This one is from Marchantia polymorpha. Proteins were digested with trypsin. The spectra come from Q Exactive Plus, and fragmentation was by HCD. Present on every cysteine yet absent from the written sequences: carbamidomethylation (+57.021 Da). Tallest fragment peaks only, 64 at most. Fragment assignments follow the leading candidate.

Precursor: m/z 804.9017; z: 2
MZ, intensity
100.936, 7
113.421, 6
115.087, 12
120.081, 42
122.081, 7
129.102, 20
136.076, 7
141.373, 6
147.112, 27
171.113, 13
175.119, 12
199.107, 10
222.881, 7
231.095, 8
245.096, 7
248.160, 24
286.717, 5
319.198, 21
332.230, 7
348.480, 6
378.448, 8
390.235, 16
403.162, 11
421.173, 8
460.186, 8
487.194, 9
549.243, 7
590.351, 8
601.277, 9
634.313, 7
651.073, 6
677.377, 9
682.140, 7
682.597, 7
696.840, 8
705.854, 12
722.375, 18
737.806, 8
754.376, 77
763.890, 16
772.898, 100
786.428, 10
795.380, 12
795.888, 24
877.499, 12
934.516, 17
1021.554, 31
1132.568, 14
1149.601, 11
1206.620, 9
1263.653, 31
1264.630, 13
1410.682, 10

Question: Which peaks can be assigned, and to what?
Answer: 147.112 y1; 248.160 y2; 319.198 y3; 390.235 y4; 590.351 y6; 677.377 y7; 877.499 y9; 934.516 y10; 1021.554 y11; 1149.601 y12; 1206.620 y13; 1263.653 y14; 1410.682 y15; 705.854 y15++; 754.376 y16++; 199.107 b2; 403.162 b4; 460.186 b5; 129.102 y1-H2O; 696.840 y15-H2O++; 722.375 y16-CH4SO++; 171.113 a2; 772.898 prec-CH4SO++; 795.888 prec-H2O++; 245.096 internal PM(+15.99); 487.194 internal PM(+15.99)GGQ

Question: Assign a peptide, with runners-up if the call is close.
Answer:
* TPM(+15.99)GGQSGSLSSLAATK, probability 0.99

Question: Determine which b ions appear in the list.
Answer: b2, b4 and b5.

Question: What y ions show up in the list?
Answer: y1, y2, y3, y4, y6, y7, y9, y10, y11, y12, y13, y14, y15 and y16.

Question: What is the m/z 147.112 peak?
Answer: The peak at m/z 147.112 is assigned to y1, which represents the last residue (K), charge 1+.

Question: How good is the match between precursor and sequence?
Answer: Theoretical m/z 804.8985; mass error +4.0 ppm.